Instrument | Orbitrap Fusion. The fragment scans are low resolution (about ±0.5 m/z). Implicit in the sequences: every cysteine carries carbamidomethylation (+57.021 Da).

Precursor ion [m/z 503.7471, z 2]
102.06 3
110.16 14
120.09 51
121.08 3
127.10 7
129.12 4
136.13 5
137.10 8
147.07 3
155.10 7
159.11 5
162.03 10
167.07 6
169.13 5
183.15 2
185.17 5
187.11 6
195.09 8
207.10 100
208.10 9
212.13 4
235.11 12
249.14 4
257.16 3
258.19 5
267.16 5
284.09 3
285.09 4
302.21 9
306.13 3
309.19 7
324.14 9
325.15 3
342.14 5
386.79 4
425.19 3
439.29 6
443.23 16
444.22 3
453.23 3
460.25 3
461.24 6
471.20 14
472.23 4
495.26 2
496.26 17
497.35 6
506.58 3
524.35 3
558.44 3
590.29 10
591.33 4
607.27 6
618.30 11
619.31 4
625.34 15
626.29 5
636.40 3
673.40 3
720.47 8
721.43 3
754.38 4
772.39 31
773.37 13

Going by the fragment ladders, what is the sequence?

The 2+ precursor ion, m/z 503.7471, has neutral mass 1005.480 Da.

From the C-terminus, the y series, with water plus one proton (19.018) as its origin:
y ion 155.10: +136.08 = an unread stretch
y ion 302.21: +147.11 = F
y ion 439.29: +137.08 = H
y ion 496.26: +56.97 = G
y ion 625.34: +129.08 = E
y ion 772.39: +147.05 = F
MH+ exceeds the last y ion by 234.10, corresponding to possibly A + Y, or F + S, or H + P, or M(+15.99) + S (order not shown)

From these steps alone: (234.10 Da)FEGHF(136.08 Da).

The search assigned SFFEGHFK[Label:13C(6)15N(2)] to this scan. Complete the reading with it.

Gap 234.10 -> SF (234.100)
Gap 136.08 -> K[Label:13C(6)15N(2)] (136.109)
Total: 1005.480 Da calculated, 1005.480 Da from the precursor.

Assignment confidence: confident, 99%
Labelled peaks:
110.16 → imm. H
120.09 → imm. F
137.10 → y1-H2O
155.10 → y1
207.10 → a2
235.11 → b2
302.21 → y2
439.29 → y3
496.26 → y4
497.35 → y4 isotope
607.27 → y5-H2O
625.34 → y5
626.29 → y5 isotope
754.38 → y6-H2O
772.39 → y6
773.37 → y6 isotope